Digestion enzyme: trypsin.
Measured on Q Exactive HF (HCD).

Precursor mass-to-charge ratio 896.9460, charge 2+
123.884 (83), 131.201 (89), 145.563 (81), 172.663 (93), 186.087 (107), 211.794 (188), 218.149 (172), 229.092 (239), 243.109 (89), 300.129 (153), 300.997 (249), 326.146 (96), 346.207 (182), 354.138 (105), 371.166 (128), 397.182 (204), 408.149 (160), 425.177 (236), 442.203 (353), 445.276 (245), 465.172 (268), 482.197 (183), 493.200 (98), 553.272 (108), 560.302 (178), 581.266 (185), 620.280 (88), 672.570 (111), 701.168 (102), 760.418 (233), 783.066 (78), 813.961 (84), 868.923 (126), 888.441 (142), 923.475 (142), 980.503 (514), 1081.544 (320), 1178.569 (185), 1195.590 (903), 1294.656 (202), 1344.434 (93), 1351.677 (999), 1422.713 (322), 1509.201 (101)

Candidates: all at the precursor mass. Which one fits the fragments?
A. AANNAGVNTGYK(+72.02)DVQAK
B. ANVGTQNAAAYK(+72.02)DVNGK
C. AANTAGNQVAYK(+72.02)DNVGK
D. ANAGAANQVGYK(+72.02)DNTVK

A

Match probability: 90%
Peak annotations:
186.087 internal AN
218.149 y2
229.092 internal NN
243.109 internal NAG
300.129 internal ANN
346.207 y3
354.138 b4-NH3
371.166 b4
425.177 b5-NH3
442.203 b5
445.276 y4
482.197 b6-NH3
560.302 y5
581.266 b7-NH3
760.418 y6
923.475 y7
980.503 y8
1081.544 y9
1178.569 y10-NH3
1195.590 y10
1294.656 y11
1351.677 y12
1422.713 y13